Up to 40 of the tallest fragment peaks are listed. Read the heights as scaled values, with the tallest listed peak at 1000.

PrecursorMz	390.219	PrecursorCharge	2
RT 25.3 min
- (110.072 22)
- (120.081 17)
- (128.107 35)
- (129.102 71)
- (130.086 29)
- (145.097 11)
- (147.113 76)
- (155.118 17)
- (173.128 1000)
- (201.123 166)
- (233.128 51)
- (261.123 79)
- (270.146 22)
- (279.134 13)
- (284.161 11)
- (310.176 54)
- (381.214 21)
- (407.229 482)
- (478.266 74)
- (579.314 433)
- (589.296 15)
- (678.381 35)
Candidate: TVTAPYK
Conf.: 99%
Mods: none
Calculated monoisotopic mass: 778.4225 Da
Matched intensity: 95%
Bonds covered: 6 of 6
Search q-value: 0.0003
Precursor neutral mass: 778.423 Da
Residues whose order the peaks leave open: none
Annotated peaks:
- (110.072 22) (unknown)
- (120.081 17) (unknown)
- (128.107 35) (unknown)
- (129.102 71) (y1-H2O)
- (130.086 29) (y1-NH3)
- (145.097 11) (unknown)
- (147.113 76) (y1)
- (155.118 17) (unknown)
- (173.128 1000) (a2)
- (201.123 166) (b2)
- (233.128 51) (int. PY-CO)
- (261.123 79) (int. PY)
- (270.146 22) (int. TAP)
- (279.134 13) (unknown)
- (284.161 11) (b3-H2O)
- (310.176 54) (y2)
- (381.214 21) (precursor-H2O(2+))
- (407.229 482) (y3)
- (478.266 74) (y4)
- (579.314 433) (y5)
- (589.296 15) (unknown)
- (678.381 35) (y6)

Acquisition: Origin (species): Rattus norvegicus. Sample conditions: strain: BXH6 recombinant inbred; material: liver; genotype: Tuft1 nonsense mutant. The protease used was trypsin. The peptide ions were fragmented by HCD; the mass spectrometer was Orbitrap Exploris 480.